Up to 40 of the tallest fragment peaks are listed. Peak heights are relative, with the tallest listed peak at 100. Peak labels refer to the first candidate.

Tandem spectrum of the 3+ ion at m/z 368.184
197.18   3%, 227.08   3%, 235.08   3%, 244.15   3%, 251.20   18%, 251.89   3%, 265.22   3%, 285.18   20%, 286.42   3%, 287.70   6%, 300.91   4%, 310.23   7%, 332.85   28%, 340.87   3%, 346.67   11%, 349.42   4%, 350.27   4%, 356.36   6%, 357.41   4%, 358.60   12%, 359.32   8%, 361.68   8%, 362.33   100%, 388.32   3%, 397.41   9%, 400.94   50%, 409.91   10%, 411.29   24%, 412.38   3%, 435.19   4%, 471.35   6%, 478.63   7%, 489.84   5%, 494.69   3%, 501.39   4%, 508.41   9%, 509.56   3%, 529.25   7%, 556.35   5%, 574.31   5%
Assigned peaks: 362.33 [prec-H2O³⁺], 400.94 [y6-H2O²⁺], 411.29 [y3], 285.18 [b2], 346.67 [b5²⁺], 409.91 [y6²⁺], 397.41 [b6²⁺], 310.23 [y2], 529.25 [b4], 287.70 [y4²⁺], 574.31 [y4], 412.38 [y3 M+1]
Likeliest peptide: FHPFYTYK (0.99)
PTMs: none
Elemental formula: C57H71N11O12
Theoretical neutral mass: 1101.5284 Da
Explained intensity: 60%
Bond coverage: 4 of 7
Precursor neutral mass: 1101.530 Da

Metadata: The study's record names Bathymodiolus thermophilus and Bathymodiolus azoricus. Sample details: material: gill tissue. Peptides were produced with trypsin as the protease. Low-resolution MS/MS; allow 0.5 m/z on fragment masses.